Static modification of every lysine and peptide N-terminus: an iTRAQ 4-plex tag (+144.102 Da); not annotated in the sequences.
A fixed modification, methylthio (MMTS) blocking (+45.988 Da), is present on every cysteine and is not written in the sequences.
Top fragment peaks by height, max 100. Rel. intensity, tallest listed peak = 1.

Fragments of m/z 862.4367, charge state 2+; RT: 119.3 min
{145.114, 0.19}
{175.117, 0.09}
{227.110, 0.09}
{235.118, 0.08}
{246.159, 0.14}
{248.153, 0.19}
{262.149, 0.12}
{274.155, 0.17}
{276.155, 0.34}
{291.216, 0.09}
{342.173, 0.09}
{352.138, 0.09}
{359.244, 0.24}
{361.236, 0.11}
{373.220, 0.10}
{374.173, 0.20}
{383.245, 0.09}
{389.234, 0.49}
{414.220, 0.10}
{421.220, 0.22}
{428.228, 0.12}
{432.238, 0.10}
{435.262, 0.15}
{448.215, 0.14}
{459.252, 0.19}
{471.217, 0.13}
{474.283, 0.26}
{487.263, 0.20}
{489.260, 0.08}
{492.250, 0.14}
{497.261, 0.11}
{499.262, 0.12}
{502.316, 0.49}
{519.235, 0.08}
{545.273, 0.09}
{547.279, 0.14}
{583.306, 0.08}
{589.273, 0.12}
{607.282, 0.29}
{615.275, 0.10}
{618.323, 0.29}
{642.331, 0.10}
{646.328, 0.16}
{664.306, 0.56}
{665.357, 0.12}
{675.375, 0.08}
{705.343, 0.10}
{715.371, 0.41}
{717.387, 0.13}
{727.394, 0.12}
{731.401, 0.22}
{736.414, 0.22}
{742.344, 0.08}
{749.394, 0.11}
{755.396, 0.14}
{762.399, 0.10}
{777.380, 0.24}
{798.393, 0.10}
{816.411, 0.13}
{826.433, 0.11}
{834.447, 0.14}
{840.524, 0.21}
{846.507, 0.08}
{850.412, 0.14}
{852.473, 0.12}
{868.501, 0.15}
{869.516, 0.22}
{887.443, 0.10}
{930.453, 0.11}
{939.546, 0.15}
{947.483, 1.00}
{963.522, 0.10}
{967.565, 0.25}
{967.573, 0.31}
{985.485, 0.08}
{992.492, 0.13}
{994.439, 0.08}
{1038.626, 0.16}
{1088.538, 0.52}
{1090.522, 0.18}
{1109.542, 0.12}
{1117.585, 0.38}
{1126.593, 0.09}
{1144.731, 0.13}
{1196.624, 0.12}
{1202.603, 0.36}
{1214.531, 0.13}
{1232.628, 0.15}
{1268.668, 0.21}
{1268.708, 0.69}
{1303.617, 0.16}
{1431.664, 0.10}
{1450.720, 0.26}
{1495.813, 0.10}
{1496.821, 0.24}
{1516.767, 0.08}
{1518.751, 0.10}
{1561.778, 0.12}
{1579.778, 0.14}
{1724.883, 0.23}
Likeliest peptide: EFADGIPAFGTDALR
ID confidence: 99%
Formula: C75[13C]3H118N19[15N]O24
Calculated monoisotopic mass: 1722.8699 Da
Backbone bonds with an ion: 8 of 14
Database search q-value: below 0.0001
Observed mass: 1722.859 Da
Order taken from the database: P7-D12, A13-L14
Fragment assignments:
175.117  y_1
246.159  a_1
274.155  b_1
359.244  y_3
421.220  b_2
492.250  b_3
589.273  b_4-H2O
607.282  b_4
664.306  b_5
749.394  a_6
777.380  b_6
930.453  y_9-NH3
947.483  y_9
1117.585  y_11
1232.628  y_12
1450.720  y_14

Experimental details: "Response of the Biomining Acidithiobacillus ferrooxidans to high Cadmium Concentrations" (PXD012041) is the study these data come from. The sample was sourced from Acidithiobacillus ferrooxidans ATCC 53993. The digest was prepared with trypsin. Instrument = TripleTOF 5600.